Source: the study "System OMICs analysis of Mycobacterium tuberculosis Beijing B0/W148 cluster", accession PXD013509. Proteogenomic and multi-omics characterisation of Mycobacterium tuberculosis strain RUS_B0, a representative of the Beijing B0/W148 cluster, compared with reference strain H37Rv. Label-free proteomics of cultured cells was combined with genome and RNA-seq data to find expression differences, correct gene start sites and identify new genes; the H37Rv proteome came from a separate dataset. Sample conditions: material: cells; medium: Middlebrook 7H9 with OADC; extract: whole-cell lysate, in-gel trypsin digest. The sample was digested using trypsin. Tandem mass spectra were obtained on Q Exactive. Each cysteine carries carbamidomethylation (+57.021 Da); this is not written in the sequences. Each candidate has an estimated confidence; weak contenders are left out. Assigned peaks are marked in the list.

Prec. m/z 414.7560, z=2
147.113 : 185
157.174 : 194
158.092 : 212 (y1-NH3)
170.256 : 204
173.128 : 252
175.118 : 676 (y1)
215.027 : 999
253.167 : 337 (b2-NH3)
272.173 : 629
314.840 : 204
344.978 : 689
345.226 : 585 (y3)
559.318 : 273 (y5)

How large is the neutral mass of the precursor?
Using (m/z − 1.00728) × 2, the mass is 827.497 Da.

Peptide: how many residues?
Residues: 7.

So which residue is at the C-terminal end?
Arginine, R.

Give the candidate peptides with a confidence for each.
LRVDLGR
Estimated probability: 0.90
Other possibilities: n/a

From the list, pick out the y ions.
y1, y3 and y5.

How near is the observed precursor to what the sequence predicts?
Expected m/z 414.7561; deviation -0.3 ppm.